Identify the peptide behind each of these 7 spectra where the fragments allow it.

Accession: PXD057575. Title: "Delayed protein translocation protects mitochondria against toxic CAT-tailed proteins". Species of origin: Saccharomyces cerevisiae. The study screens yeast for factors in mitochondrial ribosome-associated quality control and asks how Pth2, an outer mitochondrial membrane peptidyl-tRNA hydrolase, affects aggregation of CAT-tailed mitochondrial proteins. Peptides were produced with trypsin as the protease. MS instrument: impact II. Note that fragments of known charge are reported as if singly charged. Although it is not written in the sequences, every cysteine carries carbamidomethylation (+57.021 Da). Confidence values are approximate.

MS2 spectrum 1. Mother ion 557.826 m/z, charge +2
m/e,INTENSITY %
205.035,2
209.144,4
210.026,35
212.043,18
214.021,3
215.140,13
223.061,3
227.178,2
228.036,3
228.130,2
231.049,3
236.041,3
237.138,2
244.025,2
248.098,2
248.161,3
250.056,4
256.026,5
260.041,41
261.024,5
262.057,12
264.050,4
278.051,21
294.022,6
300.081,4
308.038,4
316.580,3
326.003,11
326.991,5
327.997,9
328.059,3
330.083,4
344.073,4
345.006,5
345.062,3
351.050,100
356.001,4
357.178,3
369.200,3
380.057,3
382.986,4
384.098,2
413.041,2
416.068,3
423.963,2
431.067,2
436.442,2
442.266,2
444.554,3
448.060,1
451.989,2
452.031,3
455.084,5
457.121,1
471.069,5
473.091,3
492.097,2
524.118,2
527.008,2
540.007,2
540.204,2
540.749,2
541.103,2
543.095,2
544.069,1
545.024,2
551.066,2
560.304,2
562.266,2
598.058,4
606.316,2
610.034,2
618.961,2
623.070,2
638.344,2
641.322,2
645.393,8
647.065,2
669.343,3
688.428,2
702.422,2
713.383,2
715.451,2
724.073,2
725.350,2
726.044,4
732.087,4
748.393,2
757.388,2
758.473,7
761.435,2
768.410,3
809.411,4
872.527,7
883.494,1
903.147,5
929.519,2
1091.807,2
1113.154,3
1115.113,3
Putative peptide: EINLNGLITK
Posterior probability: 90%
Modified residues: none
Chemical formula: C49H87N13O16
Theoretical neutral mass: 1113.6394 Da
Matched intensity: 8%
Protein match: Elongator complex protein 3 (ELP3, Q02908)
Precursor neutral mass: 1113.637 Da
Order not fixed by the main ion series: E1-I2, N5-G6, T9-K10
Fragment ions: 248.161 y2 | 645.393 y6 | 758.473 y7 | 872.527 y8 | 357.178 b3 | 641.322 b6 | 215.140 a2

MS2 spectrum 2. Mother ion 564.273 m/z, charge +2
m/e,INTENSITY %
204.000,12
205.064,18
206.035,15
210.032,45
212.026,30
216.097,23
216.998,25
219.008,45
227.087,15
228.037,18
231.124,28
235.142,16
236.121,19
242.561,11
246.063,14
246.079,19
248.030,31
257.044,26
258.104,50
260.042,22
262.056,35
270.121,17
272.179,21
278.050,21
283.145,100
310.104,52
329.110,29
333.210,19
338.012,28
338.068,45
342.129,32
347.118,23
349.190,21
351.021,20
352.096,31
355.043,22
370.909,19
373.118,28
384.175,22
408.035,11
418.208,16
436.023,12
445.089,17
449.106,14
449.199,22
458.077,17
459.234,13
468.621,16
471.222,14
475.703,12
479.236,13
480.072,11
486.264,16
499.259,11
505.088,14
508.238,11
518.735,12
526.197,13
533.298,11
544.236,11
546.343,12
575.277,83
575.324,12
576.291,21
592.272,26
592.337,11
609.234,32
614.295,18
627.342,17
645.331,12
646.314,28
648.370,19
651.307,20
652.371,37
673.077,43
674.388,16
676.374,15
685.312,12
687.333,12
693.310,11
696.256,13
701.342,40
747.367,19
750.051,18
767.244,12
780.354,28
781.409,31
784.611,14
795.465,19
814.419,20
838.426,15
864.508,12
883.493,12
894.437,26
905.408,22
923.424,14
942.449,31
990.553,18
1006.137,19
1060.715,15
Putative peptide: SVCETFAVSK
Posterior probability: 90%
Modified residues: only the fixed ones
Chemical formula: C48H78N12O17S
Theoretical neutral mass: 1126.5329 Da
Matched intensity: 6%
Protein match: Elongator complex protein 3 (ELP3, Q02908)
Precursor neutral mass: 1126.531 Da
Order not fixed by the main ion series: S1-V2, T5-A7, V8-K10
Fragment ions: 333.210 y3 | 652.371 y6 | 781.409 y7 | 471.222 y8 2+ | 533.298 y5-H2O | 923.424 y8-H2O

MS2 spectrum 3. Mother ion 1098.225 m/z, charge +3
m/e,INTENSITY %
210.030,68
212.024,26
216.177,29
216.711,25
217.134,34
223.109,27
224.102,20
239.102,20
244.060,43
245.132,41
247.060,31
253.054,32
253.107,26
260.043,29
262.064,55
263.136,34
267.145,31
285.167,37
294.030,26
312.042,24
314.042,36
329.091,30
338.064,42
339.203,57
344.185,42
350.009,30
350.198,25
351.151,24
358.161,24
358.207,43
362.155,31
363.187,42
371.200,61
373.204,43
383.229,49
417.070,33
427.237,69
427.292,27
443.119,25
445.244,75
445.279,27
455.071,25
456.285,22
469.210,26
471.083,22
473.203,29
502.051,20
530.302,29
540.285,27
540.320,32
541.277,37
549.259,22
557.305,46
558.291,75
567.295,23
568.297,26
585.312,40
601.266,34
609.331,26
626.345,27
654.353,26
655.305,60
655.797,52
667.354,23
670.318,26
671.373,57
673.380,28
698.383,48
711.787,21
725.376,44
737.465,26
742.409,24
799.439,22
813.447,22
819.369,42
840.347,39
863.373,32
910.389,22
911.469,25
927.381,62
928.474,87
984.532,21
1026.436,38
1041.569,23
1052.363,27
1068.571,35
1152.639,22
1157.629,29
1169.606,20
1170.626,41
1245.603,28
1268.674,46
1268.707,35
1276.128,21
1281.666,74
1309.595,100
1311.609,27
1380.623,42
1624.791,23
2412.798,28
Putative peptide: TSIANALAGELQVPFISISAPSVVSGM[Oxidation]SGESEK
Posterior probability: 99%
Modified residues: oxidation on M27
Chemical formula: C142H234N36O51S
Theoretical neutral mass: 3291.6544 Da
Matched intensity: 31%
Protein match: Ribosome biogenesis ATPase RIX7 (RIX7, Q07844)
Precursor neutral mass: 3291.653 Da
Order not fixed by the main ion series: T1-A4, N5-A6, P14-S19, P21-V23, G26-S28, G29-E30, S31-K33
Fragment ions: 363.187 y3 | 549.259 y5 | 840.347 y8 | 927.381 y9 | 1026.436 y10 | 1309.595 y13 | 655.305 y13 2+ | 1380.623 y14 | 1276.128 y25 2+ | 373.204 b4 | 558.291 b6 | 671.373 b7 | 742.409 b8 | 799.439 b9 | 928.474 b10 | 1041.569 b11 | 1169.606 b12 | 1268.674 b13 | 863.373 y9-CH4SO | 1245.603 y13-CH4SO | 540.285 b6-H2O | 654.353 b7-NH3 | 725.376 b8-NH3 | 383.229 int(PSVV) | 445.244 int(PFIS)

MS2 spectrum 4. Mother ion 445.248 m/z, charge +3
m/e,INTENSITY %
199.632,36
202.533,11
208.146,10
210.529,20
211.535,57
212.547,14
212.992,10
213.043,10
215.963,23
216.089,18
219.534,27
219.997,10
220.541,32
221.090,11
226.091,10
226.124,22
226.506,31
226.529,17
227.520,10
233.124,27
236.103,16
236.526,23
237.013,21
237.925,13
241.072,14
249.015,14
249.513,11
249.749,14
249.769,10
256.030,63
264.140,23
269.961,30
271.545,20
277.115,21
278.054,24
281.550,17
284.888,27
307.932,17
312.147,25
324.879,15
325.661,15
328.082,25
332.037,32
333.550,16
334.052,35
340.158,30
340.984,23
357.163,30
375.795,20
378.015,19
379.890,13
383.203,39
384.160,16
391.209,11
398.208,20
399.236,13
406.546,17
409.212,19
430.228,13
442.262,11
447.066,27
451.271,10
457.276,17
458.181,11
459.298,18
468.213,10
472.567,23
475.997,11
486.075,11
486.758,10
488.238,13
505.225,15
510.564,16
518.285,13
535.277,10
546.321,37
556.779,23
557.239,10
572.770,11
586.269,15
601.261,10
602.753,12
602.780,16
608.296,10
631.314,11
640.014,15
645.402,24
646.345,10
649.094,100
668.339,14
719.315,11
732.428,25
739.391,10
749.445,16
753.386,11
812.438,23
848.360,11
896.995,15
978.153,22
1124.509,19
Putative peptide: QSISSVSVSPSKK
Posterior probability: 90%
Modified residues: none
Chemical formula: C56H100N16O21
Theoretical neutral mass: 1332.7249 Da
Matched intensity: 7%
Protein match: Serine/threonine-protein kinase GIN4 (GIN4, Q12263)
Precursor neutral mass: 1332.722 Da
Order not fixed by the main ion series: Q1-V6, P10-K13
Fragment ions: 459.298 y4 | 546.321 y5 | 645.402 y6 | 732.428 y7 | 442.262 y4-NH3 | 398.208 b4-H2O

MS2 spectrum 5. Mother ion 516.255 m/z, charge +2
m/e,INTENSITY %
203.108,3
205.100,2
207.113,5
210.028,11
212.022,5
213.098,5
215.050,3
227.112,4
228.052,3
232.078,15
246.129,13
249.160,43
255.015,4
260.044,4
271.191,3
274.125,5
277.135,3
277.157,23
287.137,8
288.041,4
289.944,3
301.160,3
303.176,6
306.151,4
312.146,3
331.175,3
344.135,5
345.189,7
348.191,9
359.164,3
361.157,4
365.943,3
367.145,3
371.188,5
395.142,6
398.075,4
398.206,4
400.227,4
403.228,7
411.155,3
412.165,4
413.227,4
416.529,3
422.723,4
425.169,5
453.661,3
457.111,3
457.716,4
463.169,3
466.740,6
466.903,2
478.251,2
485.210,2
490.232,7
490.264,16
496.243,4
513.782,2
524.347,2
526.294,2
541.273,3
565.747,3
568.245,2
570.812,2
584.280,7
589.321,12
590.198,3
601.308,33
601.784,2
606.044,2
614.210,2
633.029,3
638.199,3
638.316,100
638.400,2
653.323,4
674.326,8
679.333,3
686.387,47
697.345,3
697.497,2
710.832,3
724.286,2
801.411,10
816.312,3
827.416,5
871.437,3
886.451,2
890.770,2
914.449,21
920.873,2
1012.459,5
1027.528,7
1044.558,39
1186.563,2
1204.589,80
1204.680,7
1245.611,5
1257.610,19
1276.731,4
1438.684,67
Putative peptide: ETDPVSVER
Posterior probability: 90%
Modified residues: none
Chemical formula: C42H70N12O18
Theoretical neutral mass: 1030.4931 Da
Matched intensity: 12%
Protein match: Heat shock protein 78, mitochondrial (HSP78, P33416)
Precursor neutral mass: 1030.495 Da
Order not fixed by the main ion series: E1-T2, V7-R9
Fragment ions: 403.228 y3 | 490.264 y4 | 589.321 y5 | 686.387 y6 | 801.411 y7 | 287.137 y2-NH3 | 425.169 b4-H2O

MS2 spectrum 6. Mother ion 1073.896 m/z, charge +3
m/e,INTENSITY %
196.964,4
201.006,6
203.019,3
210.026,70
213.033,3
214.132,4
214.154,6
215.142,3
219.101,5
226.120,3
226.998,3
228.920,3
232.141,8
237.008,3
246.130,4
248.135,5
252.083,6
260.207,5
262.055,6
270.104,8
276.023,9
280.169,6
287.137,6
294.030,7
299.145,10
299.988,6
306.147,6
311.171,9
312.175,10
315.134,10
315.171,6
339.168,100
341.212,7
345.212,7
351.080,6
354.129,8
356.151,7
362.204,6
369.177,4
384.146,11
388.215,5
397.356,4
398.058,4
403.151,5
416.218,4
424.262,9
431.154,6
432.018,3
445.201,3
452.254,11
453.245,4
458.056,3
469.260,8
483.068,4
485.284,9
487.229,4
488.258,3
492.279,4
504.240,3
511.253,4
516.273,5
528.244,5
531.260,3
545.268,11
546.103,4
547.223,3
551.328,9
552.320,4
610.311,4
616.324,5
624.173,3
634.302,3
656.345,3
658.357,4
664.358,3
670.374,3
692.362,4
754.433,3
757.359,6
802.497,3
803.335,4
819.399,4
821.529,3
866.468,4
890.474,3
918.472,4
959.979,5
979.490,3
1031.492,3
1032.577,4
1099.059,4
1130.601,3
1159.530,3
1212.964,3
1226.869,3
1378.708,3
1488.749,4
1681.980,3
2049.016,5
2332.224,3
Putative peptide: RPVSSEYVLEEPTPLSLLEYTPQVFPTK
Posterior probability: 60%
Next best: another sequence or form 40%
Precursor neutral mass: 3218.666 Da
Fragment ions: 345.212 y3 | 492.279 y4 | 656.345 b6 | 819.399 b7 | 918.472 b8 | 516.273 b9 2+ | 890.474 a8

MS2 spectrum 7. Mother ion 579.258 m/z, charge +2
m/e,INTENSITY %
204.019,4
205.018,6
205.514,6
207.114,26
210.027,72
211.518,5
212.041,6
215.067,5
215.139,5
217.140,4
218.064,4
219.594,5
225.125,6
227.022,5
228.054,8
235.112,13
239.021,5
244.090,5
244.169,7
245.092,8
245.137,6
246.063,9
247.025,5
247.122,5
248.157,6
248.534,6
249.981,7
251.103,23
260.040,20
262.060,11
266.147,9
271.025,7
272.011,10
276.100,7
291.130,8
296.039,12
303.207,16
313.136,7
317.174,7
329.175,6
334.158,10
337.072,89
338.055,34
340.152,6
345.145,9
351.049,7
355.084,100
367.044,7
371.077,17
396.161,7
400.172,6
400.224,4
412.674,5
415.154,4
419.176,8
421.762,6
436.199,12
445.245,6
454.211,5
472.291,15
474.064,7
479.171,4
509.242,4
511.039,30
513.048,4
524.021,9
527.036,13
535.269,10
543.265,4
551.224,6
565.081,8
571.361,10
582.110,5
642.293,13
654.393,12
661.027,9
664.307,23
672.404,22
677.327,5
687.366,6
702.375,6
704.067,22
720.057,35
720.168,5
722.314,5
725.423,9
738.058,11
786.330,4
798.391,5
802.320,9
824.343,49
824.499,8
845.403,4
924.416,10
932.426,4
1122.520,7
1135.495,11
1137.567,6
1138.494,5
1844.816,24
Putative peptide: SFVCEVCTR
Posterior probability: 90%
Modified residues: only the fixed ones
Chemical formula: C47H76N14O16S2
Theoretical neutral mass: 1156.5005 Da
Matched intensity: 13%
Protein match: Regulatory protein ADR1 (ADR1, P07248)
Precursor neutral mass: 1156.501 Da
Order not fixed by the main ion series: S1-F2, C7-R9
Fragment ions: 436.199 y3 | 535.269 y4 | 664.307 y5 | 824.343 y6 | 412.674 y6 2+ | 235.112 b2 | 722.314 b6 | 419.176 y3-NH3 | 207.114 a2